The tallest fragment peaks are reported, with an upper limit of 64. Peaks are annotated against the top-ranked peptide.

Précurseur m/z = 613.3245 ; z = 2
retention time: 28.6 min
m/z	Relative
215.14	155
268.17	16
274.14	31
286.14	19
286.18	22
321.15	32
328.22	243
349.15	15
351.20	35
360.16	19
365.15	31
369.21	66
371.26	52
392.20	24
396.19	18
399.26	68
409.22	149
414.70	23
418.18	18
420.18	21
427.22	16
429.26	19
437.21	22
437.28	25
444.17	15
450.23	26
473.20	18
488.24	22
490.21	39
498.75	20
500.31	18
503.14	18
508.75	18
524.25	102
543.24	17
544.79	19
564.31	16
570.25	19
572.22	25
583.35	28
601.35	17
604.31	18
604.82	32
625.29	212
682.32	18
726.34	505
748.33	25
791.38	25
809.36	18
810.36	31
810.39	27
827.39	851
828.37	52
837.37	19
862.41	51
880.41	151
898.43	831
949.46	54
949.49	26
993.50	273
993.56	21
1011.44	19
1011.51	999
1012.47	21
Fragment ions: b(2) (215.14), int. LAT-H2O (268.17), int. ATT (274.14), int. LAT (286.18), y(2)-NH3 (321.15), b(3) (328.22), a(4) (371.26), y(3)-NH3 (392.20), b(4) (399.26), y(3) (409.22), b(5) (500.31), y(4) (524.25), b(6)-H2O (583.35), b(6) (601.35), precursor-H2O++ (604.31), precursor-NH3++ (604.82), y(5) (625.29), y(6) (726.34), y(7)-H2O (809.36), y(7)-NH3 (810.36), y(7) (827.39), y(8)-H2O (880.41), y(8) (898.43), y(9)-H2O (993.50), y(9) (1011.51)
Top hit: TILATTTDAYR
Estimated probability: 99%
Other contenders: nothing close
PTMs: none
Chemical formula: C53H88N14O19
Precursor mass error: -0.5 ppm
Share of listed intensity explained: 83%
Bonds covered: 7 of 10
Protein match: Isoleucine--tRNA ligase (ileS, Q9AAA5)
Measured neutral mass: 1224.634 Da

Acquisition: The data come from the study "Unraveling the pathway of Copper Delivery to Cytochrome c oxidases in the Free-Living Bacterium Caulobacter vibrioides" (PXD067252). Source organism: Caulobacter vibrioides NA1000. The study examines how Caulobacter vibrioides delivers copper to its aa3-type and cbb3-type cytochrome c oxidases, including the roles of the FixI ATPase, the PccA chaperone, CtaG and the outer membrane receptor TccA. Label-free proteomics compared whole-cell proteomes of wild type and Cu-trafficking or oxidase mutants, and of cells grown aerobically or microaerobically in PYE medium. Sample details: strain: NA1000; material: whole cells. The peptides come from proteins digested with trypsin. Acquisition instrument: timsTOF Pro.